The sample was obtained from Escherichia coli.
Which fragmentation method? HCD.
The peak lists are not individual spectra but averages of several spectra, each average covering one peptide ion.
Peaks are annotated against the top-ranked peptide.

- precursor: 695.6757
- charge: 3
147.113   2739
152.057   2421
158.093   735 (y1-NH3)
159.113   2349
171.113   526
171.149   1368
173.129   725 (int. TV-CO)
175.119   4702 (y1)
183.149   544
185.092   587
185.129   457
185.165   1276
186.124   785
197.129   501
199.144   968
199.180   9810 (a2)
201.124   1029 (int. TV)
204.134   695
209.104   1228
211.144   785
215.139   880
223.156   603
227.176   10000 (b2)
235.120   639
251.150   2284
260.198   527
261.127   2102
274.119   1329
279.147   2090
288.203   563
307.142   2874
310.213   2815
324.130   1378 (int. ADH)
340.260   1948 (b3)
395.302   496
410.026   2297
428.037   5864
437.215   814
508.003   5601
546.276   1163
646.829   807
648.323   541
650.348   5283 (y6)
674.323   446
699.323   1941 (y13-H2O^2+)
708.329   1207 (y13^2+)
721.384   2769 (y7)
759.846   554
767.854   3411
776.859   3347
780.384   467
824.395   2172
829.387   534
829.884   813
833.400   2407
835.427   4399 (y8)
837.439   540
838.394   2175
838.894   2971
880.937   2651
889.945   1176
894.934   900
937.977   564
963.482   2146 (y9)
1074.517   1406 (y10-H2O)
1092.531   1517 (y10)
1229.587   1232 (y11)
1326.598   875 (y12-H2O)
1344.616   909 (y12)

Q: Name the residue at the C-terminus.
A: Arginine, R.

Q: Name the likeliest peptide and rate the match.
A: ILILH(ph)ADHEQNASTSTVR
How sure: secure, 99%
Could also be: none

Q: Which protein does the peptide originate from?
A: Citrate synthase (gltA, P0ABH7), residues 223 to 240.

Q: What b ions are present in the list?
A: b2 and b3.

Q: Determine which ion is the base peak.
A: Peak at m/z 227.176, assigned b2: the first 2 residues (IL), charge 1+.